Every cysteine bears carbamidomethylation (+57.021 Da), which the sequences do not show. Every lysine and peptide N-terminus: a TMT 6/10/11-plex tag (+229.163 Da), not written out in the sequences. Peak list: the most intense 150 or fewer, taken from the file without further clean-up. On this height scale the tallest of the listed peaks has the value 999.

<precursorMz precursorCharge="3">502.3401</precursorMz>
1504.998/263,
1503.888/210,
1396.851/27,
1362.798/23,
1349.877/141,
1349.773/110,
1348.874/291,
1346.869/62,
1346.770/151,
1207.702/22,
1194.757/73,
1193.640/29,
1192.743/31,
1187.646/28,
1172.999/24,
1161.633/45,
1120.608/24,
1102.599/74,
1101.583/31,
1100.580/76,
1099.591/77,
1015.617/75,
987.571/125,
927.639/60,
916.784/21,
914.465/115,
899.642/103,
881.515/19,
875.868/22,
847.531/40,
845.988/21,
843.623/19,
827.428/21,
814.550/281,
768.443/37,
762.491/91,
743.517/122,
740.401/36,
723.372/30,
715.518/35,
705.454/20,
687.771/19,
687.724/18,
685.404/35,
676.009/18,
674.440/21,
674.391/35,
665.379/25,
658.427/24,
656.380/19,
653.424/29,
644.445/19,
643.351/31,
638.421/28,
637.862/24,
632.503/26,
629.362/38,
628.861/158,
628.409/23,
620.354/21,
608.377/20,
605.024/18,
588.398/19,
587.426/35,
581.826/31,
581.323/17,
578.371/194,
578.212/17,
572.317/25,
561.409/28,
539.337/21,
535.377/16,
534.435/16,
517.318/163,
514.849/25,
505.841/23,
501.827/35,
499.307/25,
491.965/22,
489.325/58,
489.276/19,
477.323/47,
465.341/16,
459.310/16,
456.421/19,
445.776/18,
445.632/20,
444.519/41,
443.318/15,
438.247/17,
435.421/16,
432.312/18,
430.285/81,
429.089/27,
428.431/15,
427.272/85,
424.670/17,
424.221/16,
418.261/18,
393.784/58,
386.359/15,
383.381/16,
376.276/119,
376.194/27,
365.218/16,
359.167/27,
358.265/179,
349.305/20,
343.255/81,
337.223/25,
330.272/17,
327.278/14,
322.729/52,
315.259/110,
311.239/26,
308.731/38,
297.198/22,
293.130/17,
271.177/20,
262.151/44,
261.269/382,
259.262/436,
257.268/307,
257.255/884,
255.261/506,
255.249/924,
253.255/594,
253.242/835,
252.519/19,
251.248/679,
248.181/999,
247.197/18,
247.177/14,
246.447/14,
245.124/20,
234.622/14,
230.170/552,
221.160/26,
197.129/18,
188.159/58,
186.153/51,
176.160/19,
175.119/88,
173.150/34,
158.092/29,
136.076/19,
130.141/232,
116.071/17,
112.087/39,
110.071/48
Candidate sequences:
1. KGVAITTK, probability 0.90
Calculated mass: 1503.9957 Da; Precursor mass error: +1.8 ppm; Intensity explained: 18%; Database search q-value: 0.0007; Measured neutral mass: 1503.998 Da; Stretches of unproven order: none
Ion assignments: y1 = 376.276, y2 = 477.323, y3 = 578.371, y5 = 762.491, b1 = 587.426, b2 = 644.445, b2(2+) = 322.729, b3 = 743.517, b4 = 814.550, b5 = 927.639, b6(2+) = 514.849, y1-18 = 358.265, y2-18 = 459.310, y4-18(2+) = 337.223, b6-18(2+) = 505.841, a3 = 715.518, a5 = 899.642, p = 1504.998, cleaved tag = 230.170, reporter = 130.141

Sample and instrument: The sample material stems from Cyprinodon variegatus. Sample conditions: run type: fraction series; material: liver; sex: male; TMT mix: 5 ethinyl estradiol 100 ng/L pools and 5 solvent control (DMSO) pools; time: 7 days exposure. The digestion used trypsin. Instrument used: LTQ Orbitrap Elite.